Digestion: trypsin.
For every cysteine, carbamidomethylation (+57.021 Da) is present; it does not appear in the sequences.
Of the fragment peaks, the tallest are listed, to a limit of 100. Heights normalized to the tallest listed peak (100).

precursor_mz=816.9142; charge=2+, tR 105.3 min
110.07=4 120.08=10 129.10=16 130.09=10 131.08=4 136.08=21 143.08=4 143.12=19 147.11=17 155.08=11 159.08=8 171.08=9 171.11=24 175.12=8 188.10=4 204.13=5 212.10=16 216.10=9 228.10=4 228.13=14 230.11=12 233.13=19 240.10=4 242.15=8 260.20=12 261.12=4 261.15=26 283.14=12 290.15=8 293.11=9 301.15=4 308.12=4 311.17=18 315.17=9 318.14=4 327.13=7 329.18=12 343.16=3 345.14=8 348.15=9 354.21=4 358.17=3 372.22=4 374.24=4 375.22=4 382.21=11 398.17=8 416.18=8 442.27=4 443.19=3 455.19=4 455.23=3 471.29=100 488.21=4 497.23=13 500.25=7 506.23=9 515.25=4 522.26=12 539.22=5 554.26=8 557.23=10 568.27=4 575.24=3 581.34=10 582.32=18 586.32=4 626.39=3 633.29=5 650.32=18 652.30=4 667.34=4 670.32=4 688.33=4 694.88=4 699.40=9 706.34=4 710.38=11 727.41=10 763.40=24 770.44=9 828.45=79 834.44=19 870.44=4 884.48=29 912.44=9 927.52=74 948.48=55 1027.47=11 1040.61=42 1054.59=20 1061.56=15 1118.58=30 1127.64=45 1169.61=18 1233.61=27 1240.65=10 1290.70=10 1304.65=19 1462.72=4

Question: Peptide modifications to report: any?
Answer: Yes, the peptide has oxidation on M13.

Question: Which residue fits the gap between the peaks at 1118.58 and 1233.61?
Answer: The two peaks differ by 115.03; this matches aspartate (D), residue mass 115.03.

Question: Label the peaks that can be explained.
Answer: [(948.48, "y8"), (1118.58, "y10"), (884.48, "y8-CH4SO"), (1233.61, "y11"), (171.11, "b2"), (763.40, "y6"), (1054.59, "y10-CH4SO"), (834.44, "y7"), (143.12, "a2"), (1304.65, "y12"), (311.17, "b4-H2O"), (1169.61, "y11-CH4SO"), (650.32, "y5"), (147.11, "y1"), (212.10, "AGT-H2O internal"), (129.10, "y1-H2O"), (1061.56, "y9"), (228.13, "b3"), (497.23, "b6-H2O"), (522.26, "y4"), (260.20, "y2"), (230.11, "AGT internal"), (329.18, "b4"), (382.21, "b5-H2O"), (130.09, "y1-NH3"), (1240.65, "y12-CH4SO"), (770.44, "y7-CH4SO"), (699.40, "y6-CH4SO"), (554.26, "b7-H2O"), (345.14, "GTAD internal"), (633.29, "y5-NH3"), (301.15, "AGTA internal"), (515.25, "b6"), (870.44, "b10"), (1462.72, "y14"), (667.34, "b8-H2O"), (375.22, "y3"), (586.32, "y5-CH4SO")]

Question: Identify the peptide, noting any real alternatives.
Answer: VAGTADGINALQM[Oxidation]DIK [0.99]
Likely also present: STGPYSLVTQQPLGGK [z=2] - y2 204.13, y3 261.15, b4 343.16, y4 374.24, y5 471.29, b5 506.23, b7 706.34, y7 727.41, y8 828.45, y9 927.52, y10 1040.61, y11 1127.64, y12 1290.70